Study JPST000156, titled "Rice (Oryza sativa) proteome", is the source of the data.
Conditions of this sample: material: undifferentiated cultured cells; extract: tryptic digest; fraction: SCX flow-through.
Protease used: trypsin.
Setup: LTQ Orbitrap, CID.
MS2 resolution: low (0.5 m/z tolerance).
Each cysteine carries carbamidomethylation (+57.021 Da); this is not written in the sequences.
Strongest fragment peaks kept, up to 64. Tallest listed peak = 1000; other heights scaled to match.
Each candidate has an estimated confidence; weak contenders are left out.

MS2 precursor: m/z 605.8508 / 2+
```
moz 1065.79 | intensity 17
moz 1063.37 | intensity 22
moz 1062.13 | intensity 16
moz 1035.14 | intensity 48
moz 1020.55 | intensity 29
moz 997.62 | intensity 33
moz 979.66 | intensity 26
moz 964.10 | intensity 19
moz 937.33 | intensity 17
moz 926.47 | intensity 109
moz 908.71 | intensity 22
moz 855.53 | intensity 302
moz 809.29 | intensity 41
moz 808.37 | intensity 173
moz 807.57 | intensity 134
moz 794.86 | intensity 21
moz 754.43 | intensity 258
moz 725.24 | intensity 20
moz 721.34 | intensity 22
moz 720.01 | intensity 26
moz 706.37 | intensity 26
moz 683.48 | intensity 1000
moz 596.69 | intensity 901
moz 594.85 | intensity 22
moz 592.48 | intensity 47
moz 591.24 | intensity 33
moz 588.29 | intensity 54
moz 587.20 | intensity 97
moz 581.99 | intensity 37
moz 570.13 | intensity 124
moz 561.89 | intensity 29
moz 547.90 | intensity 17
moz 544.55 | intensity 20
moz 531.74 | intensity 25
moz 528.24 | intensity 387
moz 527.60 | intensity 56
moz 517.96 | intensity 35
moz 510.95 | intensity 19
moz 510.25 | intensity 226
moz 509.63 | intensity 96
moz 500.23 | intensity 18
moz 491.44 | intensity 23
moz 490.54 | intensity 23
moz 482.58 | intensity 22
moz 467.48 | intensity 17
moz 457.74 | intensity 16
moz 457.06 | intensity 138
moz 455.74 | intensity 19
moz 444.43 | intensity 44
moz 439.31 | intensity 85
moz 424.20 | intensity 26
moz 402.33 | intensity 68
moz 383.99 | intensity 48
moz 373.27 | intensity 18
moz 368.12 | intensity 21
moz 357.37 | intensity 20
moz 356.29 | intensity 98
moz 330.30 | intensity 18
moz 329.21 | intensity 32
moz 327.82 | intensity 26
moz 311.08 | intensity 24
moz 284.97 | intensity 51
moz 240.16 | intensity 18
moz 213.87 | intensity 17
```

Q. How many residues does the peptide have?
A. A total of 14 residues.

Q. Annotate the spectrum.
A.
373.27: y3 +VVR
444.43: y4 +A
683.48: y7 +PAA
754.43: y8 +A
855.53: y9 +T
926.47: y10 +A
997.62: y11 +A
570.13: y13++ +AA
356.29: b5
457.06: b6 +T
528.24: b7 +A
979.66: y11-H2O
439.31: b6-H2O
510.25: b7-H2O
596.69: p-H2O++
357.37: b5 13C

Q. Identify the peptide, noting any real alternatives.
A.
  AAAAATAPAAAVVR (secure)